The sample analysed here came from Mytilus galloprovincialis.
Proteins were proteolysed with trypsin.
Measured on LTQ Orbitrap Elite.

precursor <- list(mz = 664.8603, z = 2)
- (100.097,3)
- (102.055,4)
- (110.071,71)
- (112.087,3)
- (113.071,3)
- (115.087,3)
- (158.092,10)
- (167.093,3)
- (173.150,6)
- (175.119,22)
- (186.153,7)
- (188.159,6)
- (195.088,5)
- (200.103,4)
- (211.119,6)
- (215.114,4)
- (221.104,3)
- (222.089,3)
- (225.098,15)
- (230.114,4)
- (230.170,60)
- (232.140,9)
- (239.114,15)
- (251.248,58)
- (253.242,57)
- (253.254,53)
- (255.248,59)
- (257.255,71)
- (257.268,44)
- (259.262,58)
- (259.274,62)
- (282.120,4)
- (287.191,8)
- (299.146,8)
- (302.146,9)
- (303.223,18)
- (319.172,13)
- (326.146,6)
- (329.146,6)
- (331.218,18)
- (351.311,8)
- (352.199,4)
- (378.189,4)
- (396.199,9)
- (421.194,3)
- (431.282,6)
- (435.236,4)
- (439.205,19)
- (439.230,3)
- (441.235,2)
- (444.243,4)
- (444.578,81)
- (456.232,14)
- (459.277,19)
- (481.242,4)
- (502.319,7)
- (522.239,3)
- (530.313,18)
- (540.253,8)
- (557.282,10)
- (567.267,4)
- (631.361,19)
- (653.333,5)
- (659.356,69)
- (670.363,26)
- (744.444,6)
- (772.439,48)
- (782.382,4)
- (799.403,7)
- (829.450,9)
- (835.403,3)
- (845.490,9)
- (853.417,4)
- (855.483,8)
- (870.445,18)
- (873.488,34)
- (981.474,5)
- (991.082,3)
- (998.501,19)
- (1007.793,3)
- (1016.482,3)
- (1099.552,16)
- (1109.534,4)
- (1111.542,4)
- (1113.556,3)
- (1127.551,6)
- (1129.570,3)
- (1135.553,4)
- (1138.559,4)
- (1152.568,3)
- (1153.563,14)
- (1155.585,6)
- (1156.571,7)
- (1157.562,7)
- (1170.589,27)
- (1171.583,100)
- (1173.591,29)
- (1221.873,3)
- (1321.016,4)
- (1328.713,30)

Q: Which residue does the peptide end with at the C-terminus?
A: Arginine, i.e. R.

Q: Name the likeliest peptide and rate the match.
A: [TMT6plex]-TQAELTHSGR (prob. 0.99)

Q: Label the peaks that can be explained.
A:
102.055 → immonium E
110.071 → immonium H
112.087 → immonium R-NH3
158.092 → y(1)-NH3
175.119 → y(1)
215.114 → y(2)-NH3
230.170 → cleaved tag
232.140 → y(2)
282.120 → int. HSG
302.146 → y(3)-NH3
303.223 → a(1)
319.172 → y(3)
326.146 → int. THS
329.146 → int. QAE
331.218 → b(1)
352.199 → int. LTH
431.282 → a(2)
439.205 → y(4)-NH3
439.230 → int. LTHS
456.232 → y(4)
459.277 → b(2)
481.242 → int. ELTH
502.319 → a(3)
530.313 → b(3)
540.253 → y(5)-NH3
557.282 → y(5)
631.361 → a(4)
653.333 → y(6)-NH3
659.356 → b(4)
670.363 → y(6)
744.444 → a(5)
772.439 → b(5)
782.382 → y(7)-NH3
799.403 → y(7)
845.490 → a(6)
853.417 → y(8)-NH3
855.483 → b(6)-H2O
870.445 → y(8)
873.488 → b(6)
981.474 → y(9)-NH3
998.501 → y(9)
1328.713 → parent

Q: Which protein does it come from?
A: Vitellinogen open beta-sheet domain-containing protein (MGAL_10B011716, A0A8B6HL13), residues 2215 to 2224 (not unique: other genes encoding it, 2).

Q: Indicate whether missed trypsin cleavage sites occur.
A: Missed sites: 0.